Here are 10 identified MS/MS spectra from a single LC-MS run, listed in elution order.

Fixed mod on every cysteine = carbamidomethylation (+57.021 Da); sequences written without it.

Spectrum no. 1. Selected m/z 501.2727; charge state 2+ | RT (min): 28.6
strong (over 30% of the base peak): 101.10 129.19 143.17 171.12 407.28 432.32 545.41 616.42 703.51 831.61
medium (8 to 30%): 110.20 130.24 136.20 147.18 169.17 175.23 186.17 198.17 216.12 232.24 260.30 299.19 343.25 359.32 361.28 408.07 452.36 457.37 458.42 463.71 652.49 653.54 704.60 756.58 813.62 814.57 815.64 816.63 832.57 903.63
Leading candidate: AVQSALAEGR
Est. probability: 99%
Molecular formula: C41H72N14O15 | Mass error: +0.7 ppm | Intensity explained: 55%
Labelled peaks: 143.17 (a2) | 171.12 (b2) | 175.23 (y1) | 232.24 (y2) | 299.19 (b3) | 343.25 (y3-H2O or y7-H2O^2+) | 361.28 (y3) | 432.32 (y4) | 457.37 (b5) | 545.41 (y5) | 616.42 (y6) | 703.51 (y7) | 704.60 (y7 isotope) | 831.61 (y8) | 832.57 (y8 isotope)

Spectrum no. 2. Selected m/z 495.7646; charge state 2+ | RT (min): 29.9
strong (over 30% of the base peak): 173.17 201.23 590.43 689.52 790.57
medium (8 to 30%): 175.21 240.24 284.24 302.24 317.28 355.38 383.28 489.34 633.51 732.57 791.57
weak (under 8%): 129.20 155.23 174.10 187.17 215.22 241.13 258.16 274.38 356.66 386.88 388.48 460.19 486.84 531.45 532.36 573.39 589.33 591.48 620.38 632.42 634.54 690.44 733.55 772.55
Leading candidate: SLTVTGDAAR
Est. probability: 99%
Molecular formula: C40H71N13O16 | Mass error: +0.5 ppm | Intensity explained: 80%
Labelled peaks: 173.17 (a2) | 175.21 (y1) | 201.23 (b2) | 274.38 (a3) | 284.24 (b3-H2O) | 302.24 (b3) | 317.28 (y3) | 383.28 (b4-H2O) | 486.84 (precursor-H2O^2+) | 489.34 (y5) | 531.45 (a6) | 573.39 (y6-NH3) | 590.43 (y6) | 591.48 (y6 isotope) | 689.52 (y7) | 690.44 (y7 isotope) | 772.55 (y8-H2O) | 790.57 (y8) | 791.57 (y8 isotope)

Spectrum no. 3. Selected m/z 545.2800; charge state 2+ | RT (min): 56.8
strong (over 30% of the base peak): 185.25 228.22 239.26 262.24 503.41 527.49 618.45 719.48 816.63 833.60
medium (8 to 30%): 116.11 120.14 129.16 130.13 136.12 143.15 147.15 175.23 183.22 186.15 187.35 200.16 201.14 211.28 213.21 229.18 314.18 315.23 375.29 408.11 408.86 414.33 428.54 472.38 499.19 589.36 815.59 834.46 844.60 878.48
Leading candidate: [+42.0106]-TLNTDQLSR
Est. probability: 99%
Molecular formula: C44H76N14O18 | Mass error: -0.7 ppm | Intensity explained: 41%
Labelled peaks: 116.11 (a1) | 175.23 (y1) | 239.26 (b2-H2O) | 262.24 (y2) | 375.29 (y3) | 472.38 (b4) | 503.41 (y4) | 618.45 (y5) | 719.48 (y6) | 833.60 (y7) | 834.46 (y7 isotope)

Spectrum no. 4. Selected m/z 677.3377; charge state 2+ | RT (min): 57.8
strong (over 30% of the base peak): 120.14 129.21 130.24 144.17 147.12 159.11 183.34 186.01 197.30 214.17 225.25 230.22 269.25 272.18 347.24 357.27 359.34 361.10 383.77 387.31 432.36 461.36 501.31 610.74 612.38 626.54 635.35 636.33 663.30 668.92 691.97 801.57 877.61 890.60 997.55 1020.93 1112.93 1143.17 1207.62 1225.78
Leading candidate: KLDTEGYDWVK
Est. probability: 99%
Molecular formula: C62H92N14O20 | Mass error: -0.3 ppm | Intensity explained: 29%
Labelled peaks: 129.21 (y1-H2O) | 147.12 (y1) | 159.11 (Imm-W) | 214.17 (a2) | 225.25 (b2-NH3) | 357.27 (b3) | 432.36 (y3) | 997.55 (y8) | 1207.62 (b10) | 1225.78 (y10)

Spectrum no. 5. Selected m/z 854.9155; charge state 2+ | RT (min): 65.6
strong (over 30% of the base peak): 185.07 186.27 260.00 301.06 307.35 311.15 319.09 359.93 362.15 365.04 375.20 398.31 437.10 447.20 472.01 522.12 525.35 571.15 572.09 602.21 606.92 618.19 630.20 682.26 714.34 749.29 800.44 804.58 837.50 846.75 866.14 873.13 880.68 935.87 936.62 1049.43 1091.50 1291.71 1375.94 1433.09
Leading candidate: VCGTAEGVTALQM[+15.9949]DIK
Est. probability: 90%
Molecular formula: C70H121N19O26S2 | Mass error: -0.4 ppm | Intensity explained: 16%
Labelled peaks: 260.00 (b2 or y2) | 375.20 (y3) | 522.12 (y4) | 618.19 (b6) | 1091.50 (y10) | 1291.71 (y12)

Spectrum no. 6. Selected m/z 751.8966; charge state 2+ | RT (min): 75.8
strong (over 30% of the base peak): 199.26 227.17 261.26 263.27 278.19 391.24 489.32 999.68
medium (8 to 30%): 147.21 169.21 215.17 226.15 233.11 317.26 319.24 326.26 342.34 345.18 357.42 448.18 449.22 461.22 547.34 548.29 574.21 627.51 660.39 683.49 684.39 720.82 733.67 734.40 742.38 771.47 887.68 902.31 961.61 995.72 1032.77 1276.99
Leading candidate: YNLIPEGINGDAVK
Est. probability: 99%
Molecular formula: C67H107N17O22 | Mass error: +0.7 ppm | Intensity explained: 33%
Labelled peaks: 147.21 (y1) | 261.26 (b2-NH3) | 278.19 (b2) | 317.26 (y3) | 391.24 (b3) | 489.32 (y5) | 999.68 (y10)

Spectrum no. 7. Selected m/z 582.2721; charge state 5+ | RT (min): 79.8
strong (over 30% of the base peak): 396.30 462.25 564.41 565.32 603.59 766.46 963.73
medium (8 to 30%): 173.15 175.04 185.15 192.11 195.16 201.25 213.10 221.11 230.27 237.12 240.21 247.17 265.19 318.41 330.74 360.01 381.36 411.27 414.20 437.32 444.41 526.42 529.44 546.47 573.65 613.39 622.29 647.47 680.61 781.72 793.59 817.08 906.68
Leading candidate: YTFSNPDEALHAVEQGEIDHQDHVR
Est. probability: 90%
Molecular formula: C125H183N37O44 | Mass error: +0.7 ppm | Intensity explained: 26%
Labelled peaks: 175.04 (y1) | 237.12 (a2) | 247.17 (b2-H2O) | 265.19 (b2) | 396.30 (y6^2+) | 411.27 (y3) | 526.42 (y4) | 603.59 (y10^2+) | 613.39 (b5) | 781.72 (y13^2+) | 817.08 (y14^2+)

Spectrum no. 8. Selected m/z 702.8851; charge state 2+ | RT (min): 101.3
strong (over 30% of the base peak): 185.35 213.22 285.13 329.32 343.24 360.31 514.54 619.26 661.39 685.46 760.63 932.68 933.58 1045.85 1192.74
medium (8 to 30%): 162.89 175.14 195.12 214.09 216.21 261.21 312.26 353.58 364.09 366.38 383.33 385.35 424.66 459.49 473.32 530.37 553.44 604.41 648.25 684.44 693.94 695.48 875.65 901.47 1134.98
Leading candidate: VLFIGDVFGQPGR
Est. probability: 99%
Molecular formula: C66H101N17O17 | Mass error: -0.3 ppm | Intensity explained: 58%
Labelled peaks: 175.14 (y1) | 185.35 (a2) | 195.12 (b2-H2O) | 213.22 (b2) | 312.26 (y3-NH3) | 329.32 (y3) | 360.31 (b3) | 473.32 (b4) | 514.54 (y5) | 530.37 (b5) | 661.39 (y6) | 693.94 (precursor-H2O^2+) | 760.63 (y7) | 875.65 (y8) | 932.68 (y9) | 933.58 (y9 isotope) | 1045.85 (y10) | 1192.74 (y11)

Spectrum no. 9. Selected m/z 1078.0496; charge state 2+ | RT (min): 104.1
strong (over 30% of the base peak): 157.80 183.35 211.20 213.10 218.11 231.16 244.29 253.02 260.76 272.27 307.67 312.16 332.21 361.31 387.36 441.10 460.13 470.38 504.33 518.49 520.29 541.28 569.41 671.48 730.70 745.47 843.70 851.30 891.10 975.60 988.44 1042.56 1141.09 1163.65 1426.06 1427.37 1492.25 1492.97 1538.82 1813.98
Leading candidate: VLETSSLDFSELQLYASPR
Est. probability: 90%
Molecular formula: C96H151N23O33 | Mass error: +0.1 ppm | Intensity explained: 23%
Labelled peaks: 213.10 (b2) | 272.27 (y2) | 730.70 (b7) | 1163.65 (y10) | 1426.06 (y12) | 1538.82 (y13) | 1813.98 (y16)

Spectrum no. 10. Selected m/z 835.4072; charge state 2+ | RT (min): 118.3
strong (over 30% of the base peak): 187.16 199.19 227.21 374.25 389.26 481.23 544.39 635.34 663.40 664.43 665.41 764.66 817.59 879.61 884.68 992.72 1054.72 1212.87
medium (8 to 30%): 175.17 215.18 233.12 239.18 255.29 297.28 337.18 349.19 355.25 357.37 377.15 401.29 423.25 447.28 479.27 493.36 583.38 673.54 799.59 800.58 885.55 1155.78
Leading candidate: DVDQGYLDFLDTLR
Est. probability: 99%
Molecular formula: C74H112N18O26 | Mass error: +0.2 ppm | Intensity explained: 24%
Labelled peaks: 175.17 (y1) | 187.16 (a2) | 215.18 (b2) | 389.26 (y3) | 764.66 (y6) | 879.61 (y7) | 992.72 (y8) | 1155.78 (y9) | 1212.87 (y10)

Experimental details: Peptides were produced with trypsin as the protease. Fragmentation by HCD. Fragments were measured at unit resolution, so match them within 0.5 m/z.